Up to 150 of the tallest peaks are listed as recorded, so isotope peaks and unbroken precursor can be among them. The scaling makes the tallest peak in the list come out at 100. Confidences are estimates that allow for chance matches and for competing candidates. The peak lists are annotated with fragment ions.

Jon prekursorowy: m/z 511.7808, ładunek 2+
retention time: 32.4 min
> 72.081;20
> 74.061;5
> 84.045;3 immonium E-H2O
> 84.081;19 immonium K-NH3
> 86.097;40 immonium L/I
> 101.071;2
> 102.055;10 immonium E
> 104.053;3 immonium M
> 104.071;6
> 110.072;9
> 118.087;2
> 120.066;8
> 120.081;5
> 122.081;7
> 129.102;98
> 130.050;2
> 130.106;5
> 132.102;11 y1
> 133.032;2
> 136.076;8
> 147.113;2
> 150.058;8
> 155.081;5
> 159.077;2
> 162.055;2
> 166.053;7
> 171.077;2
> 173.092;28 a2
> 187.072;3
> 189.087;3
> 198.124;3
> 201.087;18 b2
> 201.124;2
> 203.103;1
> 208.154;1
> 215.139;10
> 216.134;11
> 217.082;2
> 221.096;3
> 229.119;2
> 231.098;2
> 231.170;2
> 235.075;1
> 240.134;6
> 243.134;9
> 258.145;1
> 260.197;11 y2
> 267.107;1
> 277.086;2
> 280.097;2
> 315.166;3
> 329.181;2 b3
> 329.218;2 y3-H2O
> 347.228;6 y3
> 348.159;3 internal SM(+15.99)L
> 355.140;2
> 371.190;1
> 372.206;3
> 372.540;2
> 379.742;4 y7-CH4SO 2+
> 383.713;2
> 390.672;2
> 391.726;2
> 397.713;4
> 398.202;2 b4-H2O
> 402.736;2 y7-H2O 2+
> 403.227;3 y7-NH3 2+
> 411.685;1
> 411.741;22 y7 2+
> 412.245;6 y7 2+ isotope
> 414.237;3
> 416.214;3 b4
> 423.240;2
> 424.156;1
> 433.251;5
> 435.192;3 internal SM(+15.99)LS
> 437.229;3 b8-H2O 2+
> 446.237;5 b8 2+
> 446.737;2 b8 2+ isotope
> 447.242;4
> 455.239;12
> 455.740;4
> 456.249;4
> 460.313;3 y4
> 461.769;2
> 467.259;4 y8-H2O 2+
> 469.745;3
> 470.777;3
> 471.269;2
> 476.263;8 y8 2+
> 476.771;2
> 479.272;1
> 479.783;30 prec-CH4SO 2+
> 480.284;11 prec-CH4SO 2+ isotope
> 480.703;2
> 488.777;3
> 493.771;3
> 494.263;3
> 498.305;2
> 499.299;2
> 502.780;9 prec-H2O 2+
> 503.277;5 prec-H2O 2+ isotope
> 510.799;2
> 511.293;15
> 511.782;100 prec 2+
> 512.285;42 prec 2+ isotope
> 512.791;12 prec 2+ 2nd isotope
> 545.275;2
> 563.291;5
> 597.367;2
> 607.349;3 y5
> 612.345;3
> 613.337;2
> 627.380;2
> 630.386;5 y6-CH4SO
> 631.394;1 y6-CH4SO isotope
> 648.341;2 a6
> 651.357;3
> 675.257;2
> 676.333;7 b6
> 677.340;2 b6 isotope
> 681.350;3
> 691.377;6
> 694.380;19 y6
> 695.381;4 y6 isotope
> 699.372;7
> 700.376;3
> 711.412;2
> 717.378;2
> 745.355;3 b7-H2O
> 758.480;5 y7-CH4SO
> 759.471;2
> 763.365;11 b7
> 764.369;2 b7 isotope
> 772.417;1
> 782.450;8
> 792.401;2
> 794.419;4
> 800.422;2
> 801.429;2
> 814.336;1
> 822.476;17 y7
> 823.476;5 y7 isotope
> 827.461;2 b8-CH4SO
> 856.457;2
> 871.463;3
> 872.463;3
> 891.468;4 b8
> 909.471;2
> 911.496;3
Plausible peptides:
1. AEKSM(+15.99)LSKL (confidence 99%)
Explained intensity: 54% | Bond coverage: 8 of 8 | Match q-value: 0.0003 | Measured neutral mass: 1021.547 Da | Order not fixed by the main ion series: none

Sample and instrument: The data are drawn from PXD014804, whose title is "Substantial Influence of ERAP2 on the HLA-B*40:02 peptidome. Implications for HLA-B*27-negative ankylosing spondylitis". The material is from Homo sapiens. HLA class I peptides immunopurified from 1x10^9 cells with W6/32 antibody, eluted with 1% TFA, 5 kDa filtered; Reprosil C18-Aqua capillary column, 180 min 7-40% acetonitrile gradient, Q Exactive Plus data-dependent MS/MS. Sample details: strain: HMy2.C1R transfected with HLA-B*40:02; material: B lymphoblastoid cells; extract: HLA class I-bound peptides (W6/32 immunoaffinity, acid elution). Sample preparation did not include digestion with a protease. The fragmentation method was HCD.